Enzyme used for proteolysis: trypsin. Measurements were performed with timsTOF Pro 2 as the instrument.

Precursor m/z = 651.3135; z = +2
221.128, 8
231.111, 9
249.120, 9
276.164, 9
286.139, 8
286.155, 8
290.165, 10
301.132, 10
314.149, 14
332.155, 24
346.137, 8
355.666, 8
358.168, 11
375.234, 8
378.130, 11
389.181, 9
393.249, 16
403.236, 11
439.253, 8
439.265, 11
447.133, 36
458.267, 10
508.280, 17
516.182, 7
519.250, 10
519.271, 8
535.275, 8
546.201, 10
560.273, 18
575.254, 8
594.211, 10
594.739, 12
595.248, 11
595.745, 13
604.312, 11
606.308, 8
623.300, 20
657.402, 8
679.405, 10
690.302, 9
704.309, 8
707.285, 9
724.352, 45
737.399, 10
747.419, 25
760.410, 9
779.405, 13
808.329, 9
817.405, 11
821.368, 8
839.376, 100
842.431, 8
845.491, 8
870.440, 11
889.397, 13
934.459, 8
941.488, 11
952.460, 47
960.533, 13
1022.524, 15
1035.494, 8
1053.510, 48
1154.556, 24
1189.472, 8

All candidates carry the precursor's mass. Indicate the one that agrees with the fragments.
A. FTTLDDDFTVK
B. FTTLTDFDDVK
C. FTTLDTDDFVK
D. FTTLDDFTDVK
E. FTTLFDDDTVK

C - FTTLDTDDFVK. Series b and y, matched ions: 7 for A, 6 for B, 9 for C, 6 for D and 5 for E.

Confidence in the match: almost certain, 99%
Fragment ions:
ion	m/z
a2	221.13
b2-18	231.11
b2	249.12
internal-DDF	378.13
y3	393.25
internal-DTDD	447.13
y4	508.28
b5-18	560.27
y5	623.30
y6	724.35
y7-18	821.37
y7	839.38
y8-18	934.46
y8	952.46
y9-18	1035.49
y9	1053.51
y10	1154.56